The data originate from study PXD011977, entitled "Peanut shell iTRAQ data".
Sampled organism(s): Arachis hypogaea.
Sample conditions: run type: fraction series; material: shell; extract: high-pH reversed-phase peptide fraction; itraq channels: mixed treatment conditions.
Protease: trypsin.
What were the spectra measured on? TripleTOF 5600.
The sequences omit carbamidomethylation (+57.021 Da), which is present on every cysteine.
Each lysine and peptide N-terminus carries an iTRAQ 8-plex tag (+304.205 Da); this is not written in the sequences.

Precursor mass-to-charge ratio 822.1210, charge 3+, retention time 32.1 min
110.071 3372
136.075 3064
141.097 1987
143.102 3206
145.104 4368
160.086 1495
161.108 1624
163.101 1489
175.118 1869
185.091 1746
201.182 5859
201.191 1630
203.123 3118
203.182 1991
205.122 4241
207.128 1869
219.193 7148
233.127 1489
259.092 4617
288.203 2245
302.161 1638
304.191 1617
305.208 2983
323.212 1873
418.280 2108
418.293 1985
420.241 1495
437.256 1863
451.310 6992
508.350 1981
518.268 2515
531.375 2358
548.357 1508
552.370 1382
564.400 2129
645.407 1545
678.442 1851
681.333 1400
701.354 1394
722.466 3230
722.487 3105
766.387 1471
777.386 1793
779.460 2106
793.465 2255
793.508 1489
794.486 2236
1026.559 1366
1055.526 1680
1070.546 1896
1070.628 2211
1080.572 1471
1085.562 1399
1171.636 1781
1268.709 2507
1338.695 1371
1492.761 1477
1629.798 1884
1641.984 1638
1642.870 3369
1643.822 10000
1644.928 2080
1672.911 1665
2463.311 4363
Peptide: LLFDPEQTDEHIGTLK
Reliability: 99%
Alternative assignments: n/a
Calculated mass: 2463.3471 Da | Error: -2.4 ppm | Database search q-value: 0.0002 | Source protein: Sucrose synthase (Ahy_B06g080596, A0A444YIE4) | Measured neutral mass: 2463.341 Da
Ions assigned:
y1: 451.310
imm H: 110.071
y4: 722.466
tag ion: 305.208
b2: 531.375
b4: 793.465
y2: 564.400
y5++: 418.280
b1: 418.293
b11: 1629.798
b3: 678.442
b10: 1492.761